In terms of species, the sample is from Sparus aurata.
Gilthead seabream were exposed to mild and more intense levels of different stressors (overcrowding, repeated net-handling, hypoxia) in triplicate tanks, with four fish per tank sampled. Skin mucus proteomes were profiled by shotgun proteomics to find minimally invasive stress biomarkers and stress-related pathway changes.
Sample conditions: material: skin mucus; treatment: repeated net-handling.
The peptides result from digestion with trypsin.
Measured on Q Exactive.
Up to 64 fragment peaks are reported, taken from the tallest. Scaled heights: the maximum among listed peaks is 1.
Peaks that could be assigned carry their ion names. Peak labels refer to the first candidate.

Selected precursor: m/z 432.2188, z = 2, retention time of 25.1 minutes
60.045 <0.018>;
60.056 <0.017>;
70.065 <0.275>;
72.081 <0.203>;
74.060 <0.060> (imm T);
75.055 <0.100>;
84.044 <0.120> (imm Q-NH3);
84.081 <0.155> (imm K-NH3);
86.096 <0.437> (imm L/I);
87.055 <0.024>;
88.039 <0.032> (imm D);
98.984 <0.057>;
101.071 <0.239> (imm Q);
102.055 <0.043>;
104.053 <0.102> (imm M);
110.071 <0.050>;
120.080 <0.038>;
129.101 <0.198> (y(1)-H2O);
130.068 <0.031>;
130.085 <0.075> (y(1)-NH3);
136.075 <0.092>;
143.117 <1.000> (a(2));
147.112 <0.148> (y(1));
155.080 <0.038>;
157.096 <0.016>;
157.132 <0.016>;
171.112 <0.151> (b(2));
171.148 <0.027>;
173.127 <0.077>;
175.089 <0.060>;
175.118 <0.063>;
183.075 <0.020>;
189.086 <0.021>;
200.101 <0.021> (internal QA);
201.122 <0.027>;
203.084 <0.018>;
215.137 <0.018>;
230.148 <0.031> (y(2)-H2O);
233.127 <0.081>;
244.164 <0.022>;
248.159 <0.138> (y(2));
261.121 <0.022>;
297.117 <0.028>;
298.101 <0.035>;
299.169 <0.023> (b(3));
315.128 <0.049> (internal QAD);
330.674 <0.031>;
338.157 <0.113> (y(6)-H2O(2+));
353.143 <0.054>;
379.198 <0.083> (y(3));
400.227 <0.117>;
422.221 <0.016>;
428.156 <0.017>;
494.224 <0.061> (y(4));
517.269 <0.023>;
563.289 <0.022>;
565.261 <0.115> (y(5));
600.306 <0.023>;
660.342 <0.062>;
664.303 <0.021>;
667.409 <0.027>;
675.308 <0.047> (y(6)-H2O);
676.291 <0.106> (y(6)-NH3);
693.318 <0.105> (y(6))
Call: GIQADMTK, 99%
PTMs: none
Chemical formula: C35H62N10O13S
Calculated mass: 862.4219 Da
Error: +1.4 ppm
Share of listed intensity explained: 65%
Cleavages seen: 6 of 7
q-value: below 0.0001
Protein's organism: Sparus aurata
Precursor neutral mass: 862.423 Da